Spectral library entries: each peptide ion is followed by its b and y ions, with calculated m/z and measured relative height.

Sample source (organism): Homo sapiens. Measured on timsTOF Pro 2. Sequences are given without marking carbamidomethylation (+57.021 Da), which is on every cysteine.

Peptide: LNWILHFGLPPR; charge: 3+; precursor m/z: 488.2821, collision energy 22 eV
228.134 = 43 b2 / 369.224 = 46 y3 / 412.232 = 31 y7^2 / 414.214 = 30 b3 /
468.774 = 32 y8^2 / 482.309 = 17 y4 / 525.316 = 41 y9^2 / 527.298 = 19 b4 /
539.330 = 28 y5 / 618.356 = 100 y10^2 / 675.378 = 38 y11^2 / 686.398 = 44 y6 /
823.457 = 20 y7 / 936.541 = 29 y8 / 981.531 = 23 b8 / 1049.625 = 32 y9 /
1094.615 = 23 b9

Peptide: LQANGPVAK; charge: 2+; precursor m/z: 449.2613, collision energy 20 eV
414.271 = 38 y4 / 585.336 = 51 y6 / 656.373 = 100 y7 / 751.410 = 26 b8 /
784.431 = 27 y8

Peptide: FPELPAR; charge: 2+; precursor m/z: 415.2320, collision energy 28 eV
343.209 = 100 y3 / 456.293 = 38 y4 / 487.255 = 12 b4 / 585.336 = 87 y5 /
682.388 = 43 y6

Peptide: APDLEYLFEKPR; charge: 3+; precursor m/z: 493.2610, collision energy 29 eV
338.692 = 57 y5^2 / 397.208 = 49 b4 / 400.267 = 52 y3 / 529.309 = 62 y4 /
597.830 = 43 y9^2 / 655.343 = 61 y10^2 / 676.378 = 100 y5 / 689.314 = 68 b6 /
789.462 = 26 y6 / 952.525 = 23 y7 / 1081.568 = 29 y8 / 1194.652 = 32 y9

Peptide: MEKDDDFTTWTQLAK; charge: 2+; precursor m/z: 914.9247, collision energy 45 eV
331.234 = 76 y3 / 504.212 = 69 b4 / 560.340 = 31 y5 / 619.239 = 90 b5 /
734.266 = 24 b6 / 746.420 = 46 y6 / 847.467 = 100 y7 / 948.515 = 54 y8 /
982.382 = 57 b8 / 1095.583 = 59 y9 / 1498.615 = 60 b12 / 1568.759 = 73 y13

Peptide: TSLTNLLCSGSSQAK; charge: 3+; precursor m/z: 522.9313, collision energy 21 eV
412.682 = 7 y8^2 / 469.224 = 9 y9^2 / 517.262 = 54 b5 / 630.346 = 73 b6 /
743.430 = 100 b7 / 824.357 = 100 y8 / 937.441 = 21 y9

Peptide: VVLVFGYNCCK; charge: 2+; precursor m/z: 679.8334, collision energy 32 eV
312.228 = 74 b3 / 558.365 = 63 b5 / 581.217 = 48 y4 / 744.280 = 34 y5 /
801.302 = 48 y6 / 948.370 = 100 y7 / 1047.439 = 51 y8 / 1160.523 = 35 y9

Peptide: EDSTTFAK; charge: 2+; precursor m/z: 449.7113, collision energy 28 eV
365.218 = 69 y3 / 433.157 = 67 b4 / 466.266 = 75 y4 / 567.314 = 37 y5 /
654.346 = 100 y6 / 769.373 = 77 y7

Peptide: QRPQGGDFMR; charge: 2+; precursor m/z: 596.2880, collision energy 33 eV
453.228 = 47 y3 / 682.298 = 40 y6 / 739.348 = 78 b7 / 907.409 = 87 y8 /
1017.457 = 100 b9

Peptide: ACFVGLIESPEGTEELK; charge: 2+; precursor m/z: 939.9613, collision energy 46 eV
232.075 = 68 b2 / 379.143 = 63 b3 / 478.212 = 58 b4 / 518.282 = 77 y4 /
535.233 = 43 b5 / 648.317 = 100 b6 / 676.351 = 75 y6 / 761.401 = 55 b7 /
805.394 = 36 y7 / 902.447 = 46 y8 / 977.476 = 61 b9 / 989.479 = 46 y9 /
1074.529 = 78 b10 / 1118.521 = 43 y10 / 1231.605 = 20 y11 / 1344.689 = 21 y12 /
1401.711 = 52 y13 / 1647.848 = 28 y15

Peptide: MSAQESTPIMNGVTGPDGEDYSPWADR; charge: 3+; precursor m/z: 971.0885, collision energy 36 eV
290.117 = 75 b3 / 418.175 = 48 b4 / 547.218 = 22 b5 / 634.250 = 93 b6 /
644.315 = 84 y5 / 704.294 = 100 y12^2 / 731.347 = 37 y6 / 732.805 = 67 y13^2 /
735.298 = 50 b7 / 783.329 = 79 y14^2 / 832.351 = 59 b8 / 894.410 = 67 y7 /
945.435 = 57 b9 / 983.915 = 55 y18^2 / 1009.437 = 90 y8 / 1088.984 = 28 y20^2 /
1139.508 = 49 y21^2 / 1190.518 = 42 b11 / 1247.545 = 39 y23^2 / 1346.608 = 8 b13 /
1407.581 = 26 y12

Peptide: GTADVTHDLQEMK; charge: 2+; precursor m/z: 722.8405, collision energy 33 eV
278.153 = 100 y2 / 407.196 = 81 y3 / 535.254 = 77 y4 / 648.339 = 86 y5 /
763.365 = 25 y6 / 797.342 = 41 b8 / 900.424 = 78 y7 / 910.427 = 25 b9 /
1001.472 = 68 y8 / 1038.485 = 56 b10 / 1100.541 = 39 y9 / 1167.528 = 73 b11 /
1215.567 = 28 y10 / 1298.568 = 79 b12

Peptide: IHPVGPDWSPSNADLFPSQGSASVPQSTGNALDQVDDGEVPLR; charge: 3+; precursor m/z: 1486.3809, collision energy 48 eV
385.256 = 52 y3 / 484.324 = 45 y4 / 670.388 = 34 y6 / 716.373 = 38 b7 /
785.415 = 36 y7 / 799.394 = 48 y15^2 / 902.452 = 29 b8 / 915.944 = 73 b17^2 /
989.484 = 40 b9 / 1005.990 = 100 y19^2 / 1173.569 = 40 b11 / 1206.585 = 38 y24^2 /
1224.085 = 44 b24^2 / 1336.641 = 51 b26^2 / 1362.657 = 34 y27^2 / 1459.191 = 62 b29^2 /
1473.676 = 23 b14 / 1492.733 = 44 y29^2